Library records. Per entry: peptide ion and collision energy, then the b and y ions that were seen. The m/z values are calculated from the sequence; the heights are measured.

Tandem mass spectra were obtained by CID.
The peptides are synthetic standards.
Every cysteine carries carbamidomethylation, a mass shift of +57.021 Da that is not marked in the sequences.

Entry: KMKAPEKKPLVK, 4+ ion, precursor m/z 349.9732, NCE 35
- 130.084:2 [b3(3+)]
- 147.113:1 [y1]
- 180.136:1 [y3(2+)]
- 186.114:1 [b5(3+)]
- 228.663:11 [y4(2+)]
- 230.141:1 [b4(2+)]
- 238.174:1 [y6(3+)]
- 246.181:2 [y2]
- 260.143:4 [b2]
- 271.827:100 [b7(3+)]
- 278.667:1 [b5(2+)]
- 292.710:1 [y5(2+)]
- 313.539:12 [y8(3+)]
- 314.525:1 [b8(3+)]
- 337.218:4 [y9(3+)]
- 343.189:2 [b6(2+)]
- 356.758:5 [y6(2+)]
- 359.265:2 [y3]
- 379.917:3 [y10(3+)]
- 388.238:1 [b3]
- 407.236:3 [b7(2+)]
- 421.279:1 [y7(2+)]
- 423.597:26 [y11(3+)]
- 456.318:4 [y4]
- 459.275:1 [b4]
- 469.805:4 [y8(2+)]
- 471.284:1 [b8(2+)]
- 505.324:5 [y9(2+)]
- 519.810:1 [b9(2+)]
- 569.371:1 [y10(2+)]
- 685.370:1 [b6]
- 712.508:1 [y6]
- 813.465:1 [b7]

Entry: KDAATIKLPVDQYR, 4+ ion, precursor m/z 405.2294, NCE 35
- 158.087:1 [b3(2+)]
- 175.119:14 [y1]
- 193.605:1 [b4(2+)]
- 233.624:10 [y3(2+)]
- 244.129:11 [b2]
- 281.176:1 [b8(3+)]
- 291.138:56 [y4(2+)]
- 300.671:4 [b6(2+)]
- 313.527:22 [b9(3+)]
- 315.166:6 [b3]
- 338.182:41 [y2]
- 340.194:7 [y8(3+)]
- 340.672:7 [y5(2+)]
- 346.550:17 [b10(3+)]
- 364.719:9 [b7(2+)]
- 377.889:6 [y9(3+)]
- 384.892:57 [b11(3+)]
- 386.203:25 [b4]
- 389.198:8 [y6(2+)]
- 411.571:4 [y10(3+)]
- 421.261:54 [b8(2+)]
- 427.578:18 [b12(3+)]
- 435.250:5 [y11(3+)]
- 445.740:13 [y7(2+)]
- 458.930:5 [y12(3+)]
- 466.241:44 [y3]
- 469.787:100 [b9(2+)]
- 487.251:15 [b5]
- 497.272:12 [y13(3+)]
- 509.788:8 [y8(2+)]
- 519.321:92 [b10(2+)]
- 566.330:9 [y9(2+)]
- 576.835:19 [b11(2+)]
- 581.268:65 [y4]
- 600.335:5 [b6]
- 616.854:4 [y10(2+)]
- 640.864:2 [b12(2+)]
- 652.372:2 [y11(2+)]
- 680.336:2 [y5]
- 687.891:1 [y12(2+)]
- 728.430:1 [b7]
- 745.404:1 [y13(2+)]
- 777.389:1 [y6]
- 890.473:1 [y7]
- 938.567:1 [b9]

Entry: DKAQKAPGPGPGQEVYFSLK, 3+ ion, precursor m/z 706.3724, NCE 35
- 222.116:1 [b4(2+)]
- 244.129:6 [b2]
- 260.197:4 [y2]
- 286.164:1 [b5(2+)]
- 315.166:4 [b3]
- 329.184:1 [y5(2+)]
- 347.229:6 [y3]
- 370.208:2 [b7(2+)]
- 443.225:5 [b4]
- 443.239:5 [y7(2+)]
- 447.246:2 [b9(2+)]
- 475.756:3 [b10(2+)]
- 494.297:5 [y4]
- 507.269:3 [y8(2+)]
- 524.283:3 [b11(2+)]
- 571.320:7 [b5]
- 584.306:26 [y10(2+)]
- 612.817:9 [y11(2+)]
- 616.823:9 [b13(2+)]
- 642.357:29 [b6]
- 657.361:21 [y5]
- 661.343:40 [y12(2+)]
- 681.344:20 [b14(2+)]
- 689.854:27 [y13(2+)]
- 730.878:8 [b15(2+)]
- 738.380:52 [y14(2+)]
- 739.410:11 [b7]
- 756.429:13 [y6]
- 773.899:26 [y15(2+)]
- 796.431:11 [b8]
- 812.410:10 [b16(2+)]
- 837.946:15 [y16(2+)]
- 885.472:13 [y7]
- 893.484:12 [b9]
- 901.975:17 [y17(2+)]
- 929.460:10 [b18(2+)]
- 937.494:100 [y18(2+)]
- 950.505:13 [b10]
- 986.002:22 [b19(2+)]
- 1001.541:6 [y19(2+)]
- 1013.530:5 [y8]
- 1047.558:2 [b11]
- 1070.552:8 [y9]
- 1104.580:1 [b12]
- 1167.604:10 [y10]
- 1224.626:5 [y11]
- 1232.638:1 [b13]
- 1321.679:1 [y12]
- 1378.700:1 [y13]
- 1475.753:4 [y14]
- 1546.790:1 [y15]

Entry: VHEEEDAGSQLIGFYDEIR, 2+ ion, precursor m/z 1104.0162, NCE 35
- 366.177:5 [b3]
- 417.246:6 [y3]
- 495.220:1 [b4]
- 532.273:9 [y4]
- 541.723:1 [b10(2+)]
- 598.265:1 [b11(2+)]
- 624.262:5 [b5]
- 627.330:2 [y10(2+)]
- 654.807:1 [b12(2+)]
- 670.846:2 [y11(2+)]
- 683.318:2 [b13(2+)]
- 695.336:14 [y5]
- 699.357:1 [y12(2+)]
- 739.289:12 [b6]
- 792.389:6 [y14(2+)]
- 810.326:16 [b7]
- 838.384:1 [b15(2+)]
- 842.404:16 [y6]
- 867.348:8 [b8]
- 899.426:100 [y7]
- 921.431:1 [y16(2+)]
- 954.380:11 [b9]
- 985.953:6 [y17(2+)]
- 1012.510:32 [y8]
- 1016.960:2 [b18(2+)]
- 1054.482:13 [y18(2+)]
- 1082.438:15 [b10]
- 1125.594:22 [y9]
- 1195.523:24 [b11]
- 1253.652:14 [y10]
- 1308.607:64 [b12]
- 1340.684:9 [y11]
- 1365.628:15 [b13]
- 1397.706:30 [y12]
- 1468.743:26 [y13]
- 1512.697:18 [b14]
- 1583.770:12 [y14]
- 1675.760:13 [b15]
- 1712.813:8 [y15]
- 1790.787:9 [b16]
- 1841.855:10 [y16]
- 1919.829:5 [b17]
- 1970.898:18 [y17]

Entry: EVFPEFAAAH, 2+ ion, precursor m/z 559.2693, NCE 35
- 156.077:1 [y1]
- 227.114:5 [y2]
- 229.118:9 [b2]
- 258.632:1 [y5(2+)]
- 298.151:8 [y3]
- 323.153:1 [y6(2+)]
- 369.188:13 [y4]
- 371.680:100 [y7(2+)]
- 376.187:8 [b3]
- 445.214:45 [y8(2+)]
- 473.239:1 [b4]
- 494.748:1 [y9(2+)]
- 516.257:11 [y5]
- 602.282:1 [b5]
- 645.299:4 [y6]
- 742.352:62 [y7]
- 749.350:1 [b6]
- 820.388:1 [b7]
- 889.420:18 [y8]
- 891.425:1 [b8]
- 962.462:1 [b9]

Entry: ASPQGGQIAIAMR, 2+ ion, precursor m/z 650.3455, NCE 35
- 256.129:1 [b3]
- 306.159:1 [y2]
- 377.197:5 [y3]
- 384.188:1 [b4]
- 430.245:1 [y8(2+)]
- 441.209:1 [b5]
- 490.281:2 [y4]
- 498.231:1 [b6]
- 522.785:1 [y10(2+)]
- 561.318:3 [y5]
- 571.311:100 [y11(2+)]
- 614.827:1 [y12(2+)]
- 626.289:1 [b7]
- 674.402:1 [y6]
- 739.373:2 [b8]
- 802.460:1 [y7]
- 810.410:2 [b9]
- 859.482:2 [y8]
- 916.503:5 [y9]
- 923.495:4 [b10]
- 994.532:1 [b11]
- 1044.562:1 [y10]
- 1125.572:1 [b12]
- 1141.615:1 [y11]

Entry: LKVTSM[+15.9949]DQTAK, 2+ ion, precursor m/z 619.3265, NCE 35
- 218.150:2 [y2]
- 242.186:24 [b2]
- 265.171:1 [b5(2+)]
- 281.645:1 [y5(2+)]
- 319.198:3 [y3]
- 341.255:19 [b3]
- 355.163:1 [y6(2+)]
- 396.202:1 [b7(2+)]
- 442.302:6 [b4]
- 447.256:17 [y4]
- 449.203:1 [y8(2+)]
- 460.231:1 [b8(2+)]
- 498.737:1 [y9(2+)]
- 510.755:1 [b9(2+)]
- 529.334:2 [b5]
- 546.274:1 [b10(2+)]
- 562.784:23 [y10(2+)]
- 676.370:2 [b6]
- 709.319:6 [y6]
- 791.397:20 [b7]
- 796.351:22 [y7]
- 897.398:66 [y8]
- 919.455:4 [b8]
- 996.467:100 [y9]
- 1020.503:3 [b9]
- 1091.540:8 [b10]
- 1124.562:1 [y10]

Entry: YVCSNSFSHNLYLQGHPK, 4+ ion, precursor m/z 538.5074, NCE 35
- 189.440:1 [y5(3+)]
- 191.116:6 [y3(2+)]
- 219.627:4 [y4(2+)]
- 227.134:3 [y6(3+)]
- 244.166:33 [y2]
- 263.139:95 [b2]
- 281.489:1 [y7(3+)]
- 283.656:13 [y5(2+)]
- 340.198:16 [y6(2+)]
- 357.198:2 [y9(3+)]
- 381.224:10 [y3]
- 421.730:6 [y7(2+)]
- 423.170:30 [b3]
- 438.246:73 [y4]
- 478.272:8 [y8(2+)]
- 480.918:7 [y12(3+)]
- 509.928:6 [y13(3+)]
- 510.202:31 [b4]
- 541.722:2 [b9(2+)]
- 566.305:81 [y5]
- 576.953:100 [y15(3+)]
- 603.823:19 [y10(2+)]
- 636.621:43 [b16(3+)]
- 647.339:66 [y11(2+)]
- 655.285:86 [b11(2+)]
- 663.320:14 [y17(3+)]
- 679.389:73 [y6]
- 711.277:6 [b6]
- 720.873:18 [y12(2+)]
- 736.817:73 [b12(2+)]
- 764.389:26 [y13(2+)]
- 793.359:9 [b13(2+)]
- 821.410:18 [y14(2+)]
- 842.452:12 [y7]
- 858.345:2 [b7]
- 864.926:14 [y15(2+)]
- 944.942:1 [y16(2+)]
- 954.428:2 [b16(2+)]
- 955.536:1 [y8]
- 1293.670:1 [y11]
- 1309.563:2 [b11]
- 1472.626:1 [b12]

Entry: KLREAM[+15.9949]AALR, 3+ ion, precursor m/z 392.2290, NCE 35
- 121.597:1 [b2(2+)]
- 144.605:1 [y2(2+)]
- 175.119:19 [y1]
- 180.124:1 [y3(2+)]
- 215.642:3 [y4(2+)]
- 242.186:6 [b2]
- 264.169:3 [b4(2+)]
- 288.203:18 [y2]
- 289.160:6 [y5(2+)]
- 299.687:5 [b5(2+)]
- 324.679:4 [y6(2+)]
- 359.240:27 [y3]
- 373.205:21 [b6(2+)]
- 389.200:1 [y7(2+)]
- 398.287:2 [b3]
- 430.277:27 [y4]
- 444.242:8 [b8(2+)]
- 467.250:45 [y8(2+)]
- 500.784:12 [b9(2+)]
- 523.792:100 [y9(2+)]
- 527.330:4 [b4]
- 577.313:3 [y5]
- 598.367:2 [b5]
- 648.350:2 [y6]
- 745.403:1 [b6]
- 777.392:1 [y7]
- 887.477:1 [b8]

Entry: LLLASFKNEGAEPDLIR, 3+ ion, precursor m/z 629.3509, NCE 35
- 201.147:1 [y3(2+)]
- 227.175:12 [b2]
- 288.203:3 [y2]
- 307.187:17 [y5(2+)]
- 340.259:8 [b3]
- 371.708:3 [y6(2+)]
- 387.250:1 [b7(2+)]
- 401.287:3 [y3]
- 407.227:1 [y7(2+)]
- 411.297:5 [b4]
- 435.738:2 [y8(2+)]
- 444.271:1 [b8(2+)]
- 498.329:4 [b5]
- 500.259:3 [y9(2+)]
- 508.792:4 [b9(2+)]
- 516.314:7 [y4]
- 537.303:5 [b10(2+)]
- 557.280:3 [y10(2+)]
- 572.822:13 [b11(2+)]
- 613.367:71 [y5]
- 621.328:7 [y11(2+)]
- 637.343:4 [b12(2+)]
- 645.397:2 [b6]
- 685.869:2 [b13(2+)]
- 694.862:13 [y12(2+)]
- 738.378:30 [y13(2+)]
- 742.409:13 [y6]
- 743.383:5 [b14(2+)]
- 773.897:40 [y14(2+)]
- 799.925:2 [b15(2+)]
- 813.446:4 [y7]
- 830.439:100 [y15(2+)]
- 856.467:2 [b16(2+)]
- 870.468:5 [y8]
- 886.981:5 [y16(2+)]
- 887.535:5 [b8]
- 999.511:1 [y9]
- 1016.578:2 [b9]
- 1073.599:1 [b10]
- 1113.553:1 [y10]
- 1144.636:5 [b11]
- 1273.679:5 [b12]

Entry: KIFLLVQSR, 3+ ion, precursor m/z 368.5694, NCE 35
- 175.119:34 [y1]
- 195.608:10 [y3(2+)]
- 242.186:1 [b2]
- 245.143:41 [y4(2+)]
- 262.151:18 [y2]
- 301.685:9 [y5(2+)]
- 308.215:23 [b5(2+)]
- 357.749:100 [b6(2+)]
- 389.255:3 [b3]
- 390.210:91 [y3]
- 421.779:18 [b7(2+)]
- 431.761:3 [y7(2+)]
- 465.295:4 [b8(2+)]
- 488.303:6 [y8(2+)]
- 489.278:34 [y4]
- 502.339:37 [b4]
- 602.362:1 [y5]
- 615.423:63 [b5]
- 714.491:6 [b6]
- 715.446:4 [y6]
- 842.550:1 [b7]